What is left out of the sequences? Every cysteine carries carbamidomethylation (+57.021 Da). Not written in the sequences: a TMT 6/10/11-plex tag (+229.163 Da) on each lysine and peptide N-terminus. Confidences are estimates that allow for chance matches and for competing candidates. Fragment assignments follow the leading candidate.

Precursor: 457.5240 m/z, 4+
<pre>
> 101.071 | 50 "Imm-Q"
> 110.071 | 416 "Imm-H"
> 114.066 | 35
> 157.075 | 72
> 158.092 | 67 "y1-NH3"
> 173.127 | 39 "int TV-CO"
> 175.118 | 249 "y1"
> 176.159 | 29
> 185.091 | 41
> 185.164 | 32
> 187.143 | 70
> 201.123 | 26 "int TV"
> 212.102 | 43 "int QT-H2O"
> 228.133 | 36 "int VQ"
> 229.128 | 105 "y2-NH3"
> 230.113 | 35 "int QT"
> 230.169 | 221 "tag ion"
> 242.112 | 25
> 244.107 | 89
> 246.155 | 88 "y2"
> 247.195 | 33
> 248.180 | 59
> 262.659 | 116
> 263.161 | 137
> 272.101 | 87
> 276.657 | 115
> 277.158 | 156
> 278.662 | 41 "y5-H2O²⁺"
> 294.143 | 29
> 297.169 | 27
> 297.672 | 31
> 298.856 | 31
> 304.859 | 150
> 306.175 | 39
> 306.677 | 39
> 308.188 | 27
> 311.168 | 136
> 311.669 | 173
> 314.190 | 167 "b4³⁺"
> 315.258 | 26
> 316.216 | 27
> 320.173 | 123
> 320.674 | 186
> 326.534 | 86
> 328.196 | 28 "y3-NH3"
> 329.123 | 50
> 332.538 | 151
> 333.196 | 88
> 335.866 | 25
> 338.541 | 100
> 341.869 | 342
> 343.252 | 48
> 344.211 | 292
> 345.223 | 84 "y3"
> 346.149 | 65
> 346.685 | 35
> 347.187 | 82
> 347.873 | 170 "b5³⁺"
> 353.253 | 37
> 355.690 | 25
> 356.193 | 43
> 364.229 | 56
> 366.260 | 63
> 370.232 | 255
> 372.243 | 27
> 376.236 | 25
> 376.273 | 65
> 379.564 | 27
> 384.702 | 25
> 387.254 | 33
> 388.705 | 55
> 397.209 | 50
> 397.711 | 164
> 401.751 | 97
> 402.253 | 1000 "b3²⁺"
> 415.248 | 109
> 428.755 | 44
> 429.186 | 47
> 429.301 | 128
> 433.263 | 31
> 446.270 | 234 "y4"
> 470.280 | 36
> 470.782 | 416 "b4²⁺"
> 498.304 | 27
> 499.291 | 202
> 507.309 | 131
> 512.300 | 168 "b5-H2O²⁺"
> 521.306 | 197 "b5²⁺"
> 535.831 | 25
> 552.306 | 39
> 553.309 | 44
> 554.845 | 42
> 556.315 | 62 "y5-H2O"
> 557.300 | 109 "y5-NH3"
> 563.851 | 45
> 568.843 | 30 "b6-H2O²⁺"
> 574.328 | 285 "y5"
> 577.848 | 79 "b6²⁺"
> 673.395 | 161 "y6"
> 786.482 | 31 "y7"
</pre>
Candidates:
1. TKDHTLVQTVAR, probability 0.99
Calculated mass: 1826.0780 Da; Precursor error: -6.1 ppm; Intensity explained: 46%; Bonds covered: 9 of 11; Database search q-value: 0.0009; Protein: Ribosomal RNA processing protein 1 homolog B (Rrp1b, Q91YK2); Protein positions: 203-214; Observed mass: 1826.067 Da

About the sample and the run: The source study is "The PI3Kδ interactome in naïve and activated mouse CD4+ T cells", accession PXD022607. This sample is of Mus musculus origin. The protein sample was treated with trypsin for digestion. Measured on Q Exactive Plus (HCD).